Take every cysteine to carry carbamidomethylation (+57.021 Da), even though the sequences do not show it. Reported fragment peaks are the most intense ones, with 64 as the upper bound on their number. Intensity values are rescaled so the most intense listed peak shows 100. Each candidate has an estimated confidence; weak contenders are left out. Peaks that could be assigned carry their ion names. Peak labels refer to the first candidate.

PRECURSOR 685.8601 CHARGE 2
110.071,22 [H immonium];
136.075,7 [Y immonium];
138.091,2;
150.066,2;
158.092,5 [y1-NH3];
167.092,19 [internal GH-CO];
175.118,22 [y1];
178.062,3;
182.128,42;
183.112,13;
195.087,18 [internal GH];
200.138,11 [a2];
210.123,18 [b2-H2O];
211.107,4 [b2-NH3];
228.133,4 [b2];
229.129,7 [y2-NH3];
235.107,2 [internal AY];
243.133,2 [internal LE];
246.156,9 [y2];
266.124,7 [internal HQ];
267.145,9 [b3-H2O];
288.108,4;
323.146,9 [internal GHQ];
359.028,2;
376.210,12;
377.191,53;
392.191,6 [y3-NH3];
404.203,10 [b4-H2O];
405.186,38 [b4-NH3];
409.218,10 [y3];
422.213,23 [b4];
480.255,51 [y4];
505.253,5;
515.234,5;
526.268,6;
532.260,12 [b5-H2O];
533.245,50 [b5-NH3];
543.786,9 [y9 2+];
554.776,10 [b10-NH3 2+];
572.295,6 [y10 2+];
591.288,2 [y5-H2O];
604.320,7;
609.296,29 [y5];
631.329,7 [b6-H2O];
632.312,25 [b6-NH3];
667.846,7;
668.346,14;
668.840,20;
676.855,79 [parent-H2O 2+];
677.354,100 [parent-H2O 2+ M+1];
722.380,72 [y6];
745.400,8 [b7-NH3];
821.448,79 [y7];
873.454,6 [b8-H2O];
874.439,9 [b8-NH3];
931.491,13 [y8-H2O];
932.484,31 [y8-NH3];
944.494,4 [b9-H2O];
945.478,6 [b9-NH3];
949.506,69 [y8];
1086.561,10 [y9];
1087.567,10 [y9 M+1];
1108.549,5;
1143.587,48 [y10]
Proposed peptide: QVGHQVLEAYAR 99%
PTMs: none; Molecular formula: C60H95N19O18; Monoisotopic mass: 1369.7102 Da; Matched intensity: 83%; Bond coverage: 10 of 11; Protein match: Ubiquitin carboxyl-terminal hydrolase 38 (USP38, Q8NB14); Protein positions: 59-70; Organism: Homo sapiens; Residues the ladder does not order: Q1-V2

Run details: The sample was sourced from Homo sapiens. The proteins underwent trypsin digestion. Fragmentation used: HCD.